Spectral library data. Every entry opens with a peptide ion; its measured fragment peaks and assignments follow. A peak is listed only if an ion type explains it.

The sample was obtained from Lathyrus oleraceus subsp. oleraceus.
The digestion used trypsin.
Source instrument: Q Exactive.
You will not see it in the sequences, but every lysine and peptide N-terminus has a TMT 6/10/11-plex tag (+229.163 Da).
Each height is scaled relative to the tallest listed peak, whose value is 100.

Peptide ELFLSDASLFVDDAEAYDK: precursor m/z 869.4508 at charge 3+
120.081	56	immonium F
136.076	12	immonium Y
159.077	10	int AS
173.129	5	int LS-CO
187.071	6	int DA
201.087	7	int AE
201.123	4	int LS
203.066	9	int SD
215.103	4	int VD
219.149	18	int FV-CO
230.170	52	tag ion
231.061	8	int DD
233.165	6	int LF-CO
247.144	4	int FV
256.093	11	int SDA-H2O
261.160	5	int LF
274.103	4	int SDA
302.098	7	int DDA
330.129	6	int VDD
331.218	6	a1
359.212	23	b1
376.275	78	y1
444.302	7	a2
472.297	42	b2
491.303	32	y2
591.370	7	a3
619.365	84	b3
654.367	43	y3
704.452	4	a4
725.404	36	y4
732.449	82	b4
801.471	5	b5-H2O
819.480	35	b5
854.445	17	y5
916.501	7	b6-H2O
925.483	9	y6
934.509	69	b6
1005.543	25	b7
1074.567	100	b8-H2O
1092.579	42	b8
1155.539	12	y8
1187.660	7	b9-H2O
1205.662	5	b9
Confidence: secure, 99%